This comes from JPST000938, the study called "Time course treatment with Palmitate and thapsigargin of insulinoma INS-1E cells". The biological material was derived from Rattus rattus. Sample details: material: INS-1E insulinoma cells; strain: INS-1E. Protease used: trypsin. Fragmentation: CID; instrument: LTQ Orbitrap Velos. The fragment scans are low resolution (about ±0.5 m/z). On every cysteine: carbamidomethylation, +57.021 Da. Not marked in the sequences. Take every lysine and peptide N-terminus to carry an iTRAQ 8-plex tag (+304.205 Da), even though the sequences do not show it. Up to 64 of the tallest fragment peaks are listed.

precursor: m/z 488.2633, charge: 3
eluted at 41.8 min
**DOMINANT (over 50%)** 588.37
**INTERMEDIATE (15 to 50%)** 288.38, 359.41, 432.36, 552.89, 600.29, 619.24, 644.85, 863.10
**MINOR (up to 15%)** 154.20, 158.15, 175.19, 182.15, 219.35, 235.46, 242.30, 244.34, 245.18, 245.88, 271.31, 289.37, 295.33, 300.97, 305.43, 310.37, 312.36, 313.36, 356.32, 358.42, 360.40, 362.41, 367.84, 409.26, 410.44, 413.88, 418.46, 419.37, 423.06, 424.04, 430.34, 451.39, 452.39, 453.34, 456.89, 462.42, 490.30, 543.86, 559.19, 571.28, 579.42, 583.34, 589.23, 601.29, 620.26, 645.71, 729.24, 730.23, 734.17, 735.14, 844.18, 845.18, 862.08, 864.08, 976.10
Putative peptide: GGAEDELQALR
Assignment confidence: secure, 99%
Modified residues: only the fixed ones
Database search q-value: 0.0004
From protein: Plectin (Plec, P30427)
Observed mass: 1461.768 Da
Residues the ladder does not order: G1-G2, L7-Q8
Peak identities: 175.19 y1, 288.38 y2, 359.41 y3, 360.40 y3 iso1, 367.84 b5++, 419.37 b2, 423.06 y7++ or b6-H2O++, 432.36 b6++, 490.30 b3, 552.89 b8++, 588.37 b9++, 600.29 y5, 619.24 b4, 620.26 b4 iso1, 644.85 b10++, 863.10 b6, 864.08 b6 iso1